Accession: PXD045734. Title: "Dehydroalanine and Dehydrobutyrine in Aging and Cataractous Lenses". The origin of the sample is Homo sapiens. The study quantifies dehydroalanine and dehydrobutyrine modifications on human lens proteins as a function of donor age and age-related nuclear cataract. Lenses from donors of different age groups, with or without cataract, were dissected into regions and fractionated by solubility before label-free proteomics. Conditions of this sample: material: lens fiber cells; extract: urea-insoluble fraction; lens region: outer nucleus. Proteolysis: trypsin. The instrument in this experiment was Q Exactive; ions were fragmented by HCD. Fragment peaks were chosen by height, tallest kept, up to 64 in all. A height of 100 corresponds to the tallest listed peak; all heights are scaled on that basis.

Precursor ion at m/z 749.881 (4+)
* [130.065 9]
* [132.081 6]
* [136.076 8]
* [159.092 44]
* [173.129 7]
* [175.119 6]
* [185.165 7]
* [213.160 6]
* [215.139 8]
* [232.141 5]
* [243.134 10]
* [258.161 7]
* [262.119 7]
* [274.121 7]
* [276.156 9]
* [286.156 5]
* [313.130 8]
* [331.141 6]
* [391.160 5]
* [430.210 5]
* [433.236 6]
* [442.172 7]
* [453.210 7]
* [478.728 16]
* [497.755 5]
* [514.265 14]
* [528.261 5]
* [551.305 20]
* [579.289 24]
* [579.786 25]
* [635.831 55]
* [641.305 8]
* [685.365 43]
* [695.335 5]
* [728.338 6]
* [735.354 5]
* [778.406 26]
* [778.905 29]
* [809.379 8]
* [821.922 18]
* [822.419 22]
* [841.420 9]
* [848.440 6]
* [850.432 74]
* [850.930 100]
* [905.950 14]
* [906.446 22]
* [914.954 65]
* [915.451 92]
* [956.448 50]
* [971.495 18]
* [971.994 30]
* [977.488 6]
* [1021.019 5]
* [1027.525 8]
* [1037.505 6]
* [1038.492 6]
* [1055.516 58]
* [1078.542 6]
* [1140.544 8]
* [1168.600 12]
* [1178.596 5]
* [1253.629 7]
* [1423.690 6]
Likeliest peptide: FNEIHSLN[+0.9840]VLEGSWVLYELSNYRGR [99%]
Mods: deamidation on N8 | Formula: C136H202N36O41 | Theoretical neutral mass: 2995.4828 Da | Explained intensity: 95%
Ions assigned:
136.076  imm(Y)
159.092  imm(W)
175.119  y1
185.165  internal VL-CO
213.160  internal VL
215.139  internal EI-CO
232.141  y2
243.134  internal EI
258.161  internal WV-CO
262.119  b2
274.121  internal SW
276.156  y4(2+)
286.156  internal WV
313.130  internal GSW-H2O
331.141  internal GSW
391.160  b3
430.210  internal GSWV
433.236  y7(2+)
453.210  internal HSLN[+0.9840]
478.728  b8(2+)
497.755  y8(2+)
528.261  b9(2+)
551.305  y4
579.289  y9(2+)
579.786  y9(2+) isotope
635.831  y10(2+)
641.305  b5
685.365  y11(2+)
728.338  b6
735.354  y6-NH3
778.406  y12(2+)
778.905  y12(2+) isotope
821.922  y13(2+)
822.419  y13(2+) isotope
841.420  b7
848.440  y7-NH3
850.432  y14(2+)
850.930  y14(2+) isotope
905.950  y15-H2O(2+)
906.446  y15-NH3(2+)
914.954  y15(2+)
915.451  y15(2+) isotope
956.448  b8
971.495  y16(2+)
971.994  y16(2+) isotope
977.488  y8-NH3
1027.525  a9
1037.505  b9-H2O
1038.492  b9-NH3
1055.516  b9
1078.542  y18(2+)
1140.544  y9-NH3
1168.600  b10
1178.596  y20(2+)
1253.629  y10-NH3
1423.690  b13-H2O